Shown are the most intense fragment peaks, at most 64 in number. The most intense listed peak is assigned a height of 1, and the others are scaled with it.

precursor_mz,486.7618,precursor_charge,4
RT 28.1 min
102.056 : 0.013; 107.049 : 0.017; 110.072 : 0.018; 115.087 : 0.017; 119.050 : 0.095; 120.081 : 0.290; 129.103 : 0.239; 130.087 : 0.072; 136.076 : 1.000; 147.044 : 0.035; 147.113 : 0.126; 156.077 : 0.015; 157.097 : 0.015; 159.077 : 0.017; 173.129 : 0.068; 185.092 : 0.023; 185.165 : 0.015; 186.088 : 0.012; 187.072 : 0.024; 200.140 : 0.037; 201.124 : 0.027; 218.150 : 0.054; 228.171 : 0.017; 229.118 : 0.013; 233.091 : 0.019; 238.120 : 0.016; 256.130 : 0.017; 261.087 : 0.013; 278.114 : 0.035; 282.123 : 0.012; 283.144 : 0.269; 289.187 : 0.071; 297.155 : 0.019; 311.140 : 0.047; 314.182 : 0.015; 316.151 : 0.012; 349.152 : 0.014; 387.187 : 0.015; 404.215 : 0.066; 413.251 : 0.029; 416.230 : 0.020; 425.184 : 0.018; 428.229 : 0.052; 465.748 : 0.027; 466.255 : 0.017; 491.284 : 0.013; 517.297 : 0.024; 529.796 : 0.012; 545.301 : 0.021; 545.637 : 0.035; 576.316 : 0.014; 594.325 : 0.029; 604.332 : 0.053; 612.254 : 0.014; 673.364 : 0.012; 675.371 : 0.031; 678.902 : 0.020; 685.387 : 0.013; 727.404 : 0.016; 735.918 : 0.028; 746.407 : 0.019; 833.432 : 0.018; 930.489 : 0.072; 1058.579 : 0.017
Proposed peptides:
#1 GHDTFTKVKPSAASIDAAK (99%)
Modified residues: none | Chemical formula: C85H138N24O28 | Calculated mass: 1943.0112 Da | Share of listed intensity explained: 40% | Bonds covered: 12 of 18 | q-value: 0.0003 | Protein: Streptavidin (P22629) | Observed mass: 1943.018 Da | Residues whose order the peaks leave open: G1-D3, T4-V8
Fragment assignments: 110.072 -> immonium H, 120.081 -> immonium F, 129.103 -> y1-H2O, 130.087 -> y1-NH3, 147.113 -> y1, 200.140 -> y2-H2O, 201.124 -> y2-NH3, 218.150 -> y2, 238.120 -> PSA-H2O internal, 256.130 -> PSA internal, 282.123 -> a3, 289.187 -> y3, 316.151 -> SID internal, 387.187 -> y4-NH3, 404.215 -> y4, 465.748 -> y10++, 517.297 -> y5, 529.796 -> y11++, 545.637 -> y16+++, 604.332 -> y6, 675.371 -> y7, 685.387 -> y14-NH3++, 746.407 -> y8, 833.432 -> y9, 930.489 -> y10, 1058.579 -> y11

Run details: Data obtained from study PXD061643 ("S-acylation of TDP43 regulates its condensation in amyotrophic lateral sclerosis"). In terms of species, the sample is from Homo sapiens. Experimental condition: strain: SH-SY5Y; material: cells; genotype: TurboID-TDP43 wild type; extract: streptavidin pull-down. The proteins underwent trypsin digestion. Instrument: Q Exactive (fragmentation by HCD).